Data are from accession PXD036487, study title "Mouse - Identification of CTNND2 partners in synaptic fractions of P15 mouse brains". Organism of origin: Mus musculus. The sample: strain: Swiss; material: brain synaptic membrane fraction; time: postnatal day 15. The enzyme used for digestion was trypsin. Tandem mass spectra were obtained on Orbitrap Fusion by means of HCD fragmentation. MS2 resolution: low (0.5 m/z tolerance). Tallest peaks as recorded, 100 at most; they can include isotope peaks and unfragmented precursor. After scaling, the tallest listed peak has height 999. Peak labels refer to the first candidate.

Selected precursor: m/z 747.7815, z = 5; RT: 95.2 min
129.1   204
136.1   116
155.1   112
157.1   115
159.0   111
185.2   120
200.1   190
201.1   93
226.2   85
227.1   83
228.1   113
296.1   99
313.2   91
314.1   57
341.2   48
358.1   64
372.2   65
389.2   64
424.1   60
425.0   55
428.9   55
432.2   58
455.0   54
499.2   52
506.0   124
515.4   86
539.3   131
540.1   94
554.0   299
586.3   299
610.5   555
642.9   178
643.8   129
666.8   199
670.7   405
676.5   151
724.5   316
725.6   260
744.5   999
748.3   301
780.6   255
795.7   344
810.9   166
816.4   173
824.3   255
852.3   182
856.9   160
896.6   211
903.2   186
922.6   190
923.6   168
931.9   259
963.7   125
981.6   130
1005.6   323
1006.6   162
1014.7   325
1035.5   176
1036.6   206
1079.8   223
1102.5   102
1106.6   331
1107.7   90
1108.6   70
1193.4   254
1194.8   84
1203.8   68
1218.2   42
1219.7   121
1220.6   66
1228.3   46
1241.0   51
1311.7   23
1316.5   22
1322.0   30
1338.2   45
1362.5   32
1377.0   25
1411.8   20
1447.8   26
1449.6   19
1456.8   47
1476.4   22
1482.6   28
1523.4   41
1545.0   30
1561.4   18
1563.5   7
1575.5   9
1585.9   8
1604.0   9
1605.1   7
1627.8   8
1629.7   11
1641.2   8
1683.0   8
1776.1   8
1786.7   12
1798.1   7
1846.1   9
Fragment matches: [(389.2, "y3 +QNK"), (922.6, "y7"), (1035.5, "y8 +L"), (1106.6, "y9 +A"), (554.0, "y9++"), (1219.7, "y10 +L"), (610.5, "y10++"), (780.6, "y13++ +LNI"), (896.6, "y15++ +TM"), (931.9, "y16++ +A"), (981.6, "y17++ +V"), (903.2, "y24+++"), (200.1, "b2 +QA"), (313.2, "b3 +L"), (157.1, "b3++"), (1456.8, "b27++"), (129.1, "y1-H2O"), (372.2, "y3-NH3"), (296.1, "b3-NH3"), (539.3, "b5-H2O"), (963.7, "b18-H2O++"), (1079.8, "b20-H2O++"), (1193.4, "b22-H2O++"), (1447.8, "b27-H2O++"), (744.5, "precursor-H2O^5"), (136.1, "imm Y"), (1107.7, "y9 iso1"), (1220.6, "y10 iso1")]
Leading candidate: QALEDLEKTSGHDHPDVATMLNILALVYRDQNK
Confidence: 0.99
Could also be: none found
Elemental formula: C161H260N46O54S; Bonds covered: 13 of 32; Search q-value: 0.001